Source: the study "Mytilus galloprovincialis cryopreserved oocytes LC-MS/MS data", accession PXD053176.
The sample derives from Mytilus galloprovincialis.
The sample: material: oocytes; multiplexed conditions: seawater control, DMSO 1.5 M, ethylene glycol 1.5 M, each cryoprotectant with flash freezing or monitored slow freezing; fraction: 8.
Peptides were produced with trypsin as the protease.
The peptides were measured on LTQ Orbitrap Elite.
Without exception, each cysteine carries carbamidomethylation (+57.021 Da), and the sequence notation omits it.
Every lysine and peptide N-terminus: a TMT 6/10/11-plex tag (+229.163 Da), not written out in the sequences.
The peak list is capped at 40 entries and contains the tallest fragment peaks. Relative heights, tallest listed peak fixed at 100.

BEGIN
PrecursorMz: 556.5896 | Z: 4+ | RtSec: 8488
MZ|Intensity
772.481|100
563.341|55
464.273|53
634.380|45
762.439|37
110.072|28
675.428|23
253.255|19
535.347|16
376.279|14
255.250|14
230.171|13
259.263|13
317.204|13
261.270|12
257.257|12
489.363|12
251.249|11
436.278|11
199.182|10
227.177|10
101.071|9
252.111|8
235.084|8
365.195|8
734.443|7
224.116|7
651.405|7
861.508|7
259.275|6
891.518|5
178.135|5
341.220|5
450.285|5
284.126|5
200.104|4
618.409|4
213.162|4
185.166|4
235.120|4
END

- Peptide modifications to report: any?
  No, nothing to report.

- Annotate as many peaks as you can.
  101.071 (Imm-Q), 110.072 (Imm-H), 185.166 (internal VI-CO), 199.182 (internal II-CO), 200.104 (internal AQ), 213.162 (internal VI), 224.116 (internal NH-CO), 227.177 (internal II), 230.171 (tag ion), 235.120 (internal HP), 252.111 (internal NH), 284.126 (internal PGE), 317.204 (b1), 341.220 (internal QVI), 365.195 (internal LNH), 376.279 (y1), 436.278 (a2), 464.273 (b2), 489.363 (y2), 535.347 (a3), 563.341 (b3), 618.409 (y3), 634.380 (b4), 675.428 (y4), 734.443 (a5), 762.439 (b5), 772.481 (y5), 861.508 (b6)

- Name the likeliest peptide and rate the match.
  SFVAQVIILNHPGEIK
How sure: 99%

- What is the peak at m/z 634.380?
  The ion observed at m/z 634.380 is b4. It represents the first 4 residues (SFVA), charge 1+.